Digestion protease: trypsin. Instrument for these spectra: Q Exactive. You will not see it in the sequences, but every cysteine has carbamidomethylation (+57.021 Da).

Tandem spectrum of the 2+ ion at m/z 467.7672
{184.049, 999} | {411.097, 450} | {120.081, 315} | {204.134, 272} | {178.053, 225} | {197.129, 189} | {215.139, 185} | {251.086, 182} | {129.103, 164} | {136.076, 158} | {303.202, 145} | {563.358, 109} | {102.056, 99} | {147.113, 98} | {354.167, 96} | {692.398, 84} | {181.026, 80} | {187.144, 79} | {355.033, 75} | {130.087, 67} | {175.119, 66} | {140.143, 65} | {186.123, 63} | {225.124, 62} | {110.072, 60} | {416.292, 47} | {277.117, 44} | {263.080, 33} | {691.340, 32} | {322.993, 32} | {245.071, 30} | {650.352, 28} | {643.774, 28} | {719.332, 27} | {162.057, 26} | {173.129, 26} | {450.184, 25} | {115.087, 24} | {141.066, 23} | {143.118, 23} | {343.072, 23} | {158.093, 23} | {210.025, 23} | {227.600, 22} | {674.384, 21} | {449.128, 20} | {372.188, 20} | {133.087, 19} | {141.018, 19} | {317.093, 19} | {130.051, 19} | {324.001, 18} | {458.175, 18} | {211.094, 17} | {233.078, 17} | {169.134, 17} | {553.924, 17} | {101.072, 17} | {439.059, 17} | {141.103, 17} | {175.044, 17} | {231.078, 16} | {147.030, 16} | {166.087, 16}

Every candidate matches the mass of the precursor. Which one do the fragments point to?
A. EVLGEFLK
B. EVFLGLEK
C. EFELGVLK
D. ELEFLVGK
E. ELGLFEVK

ELEFLVGK, candidate D. A count of matched b and y ions gives 1 for A, 1 for B, 3 for C, 6 for D and 2 for E.

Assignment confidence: 0.99
Peak labels: a1 at 102.06, Imm-F at 120.08, y1-H2O at 129.10, y1-NH3 at 130.09, y1 at 147.11, y2-H2O at 186.12, y2 at 204.13, a2 at 215.14, b2-H2O at 225.12, y3 at 303.20, b3-H2O at 354.17, y4 at 416.29, y5 at 563.36, y6-H2O at 674.38, y6 at 692.40